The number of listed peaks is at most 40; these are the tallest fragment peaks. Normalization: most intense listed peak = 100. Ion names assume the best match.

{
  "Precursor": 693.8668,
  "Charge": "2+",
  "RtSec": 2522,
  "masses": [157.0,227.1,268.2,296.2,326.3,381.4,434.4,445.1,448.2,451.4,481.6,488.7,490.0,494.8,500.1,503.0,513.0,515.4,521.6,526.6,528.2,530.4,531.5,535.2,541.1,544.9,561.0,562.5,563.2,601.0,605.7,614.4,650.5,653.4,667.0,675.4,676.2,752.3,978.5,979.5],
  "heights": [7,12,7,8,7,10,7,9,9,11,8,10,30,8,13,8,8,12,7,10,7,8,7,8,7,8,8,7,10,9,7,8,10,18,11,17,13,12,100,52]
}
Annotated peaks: y5 653.4; y6 752.3; y8 978.5; y8²⁺ 490.0; b3 296.2; a3 268.2; a4 381.4; y8 M+1 979.5
Assignment: (-17.03)-QLAIPEVYSLDR - probable, 90%
Modifications: cyclisation to pyroglutamate on the N-terminus
Elemental formula: C63H99N15O20
Monoisotopic mass: 1385.7191 Da
Precursor error: -0.0 ppm
Explained intensity: 45%
Measured neutral mass: 1385.719 Da
Order taken from the database: Q1-A3, P5-E6, Y8-R12

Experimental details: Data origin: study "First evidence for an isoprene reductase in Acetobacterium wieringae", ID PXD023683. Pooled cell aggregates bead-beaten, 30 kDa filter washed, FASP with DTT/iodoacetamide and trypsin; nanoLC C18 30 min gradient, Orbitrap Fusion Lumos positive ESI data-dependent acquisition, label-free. Sample conditions: organism: enrichment culture (Acetobacterium wieringae and Comamonas sp.); material: cells; medium: H2/bicarbonate minimal medium; treatment: isoprene; time: 10 days. Proteins were cut into peptides with trypsin. Fragmentation by HCD; spectra measured on Orbitrap Fusion Lumos. The fragment scans are low resolution (about ±0.5 m/z).